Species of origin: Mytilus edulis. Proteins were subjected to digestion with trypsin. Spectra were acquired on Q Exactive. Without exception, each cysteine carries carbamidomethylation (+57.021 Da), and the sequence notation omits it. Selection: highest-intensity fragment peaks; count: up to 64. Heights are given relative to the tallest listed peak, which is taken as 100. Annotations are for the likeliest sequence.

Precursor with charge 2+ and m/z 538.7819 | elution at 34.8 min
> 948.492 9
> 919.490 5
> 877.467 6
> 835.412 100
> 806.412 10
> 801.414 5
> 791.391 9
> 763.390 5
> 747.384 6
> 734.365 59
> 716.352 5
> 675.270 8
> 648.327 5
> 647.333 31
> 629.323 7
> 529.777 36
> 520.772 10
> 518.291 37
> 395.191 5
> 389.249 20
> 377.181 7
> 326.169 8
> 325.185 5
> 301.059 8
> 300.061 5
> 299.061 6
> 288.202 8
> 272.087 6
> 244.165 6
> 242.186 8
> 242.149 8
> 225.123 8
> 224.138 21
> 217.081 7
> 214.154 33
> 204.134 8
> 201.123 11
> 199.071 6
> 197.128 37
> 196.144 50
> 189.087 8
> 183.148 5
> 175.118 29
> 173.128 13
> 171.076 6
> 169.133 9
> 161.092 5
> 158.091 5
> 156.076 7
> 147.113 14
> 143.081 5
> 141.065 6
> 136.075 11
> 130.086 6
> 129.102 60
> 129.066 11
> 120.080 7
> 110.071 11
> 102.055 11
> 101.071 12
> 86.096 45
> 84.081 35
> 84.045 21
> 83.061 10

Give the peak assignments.
175.118: y1
288.202: y2
389.249: y3
518.291: y4
647.333: y5
734.365: y6
835.412: y7
948.492: y8
242.149: b2
158.091: y1-NH3
629.323: y5-H2O
716.352: y6-H2O
224.138: b2-H2O
225.123: b2-NH3
325.185: b3-H2O
326.169: b3-NH3
101.071: a1
214.154: a2
529.777: precursor-H2O^2+
161.092: int(TS-CO)
171.076: int(TS-H2O)
189.087: int(TS)
199.071: int(SE-H2O)
217.081: int(SE)
84.045: imm E-H2O
86.096: imm L/I
102.055: imm E

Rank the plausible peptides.
1. QLTSEETIR	0.99

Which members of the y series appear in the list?
y1, y2, y3, y4, y5, y6, y7 and y8.

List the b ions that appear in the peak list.
b2.

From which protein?
Lysosomal dipeptide transporter MFSD1 (MEDL_67187, A0A8S3VDZ9), residues 241 to 249 (other genes whose proteins hold it: 1).

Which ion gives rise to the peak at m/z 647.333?
The ion observed at m/z 647.333 is y5. It represents the last 5 residues (EETIR), charge 1+.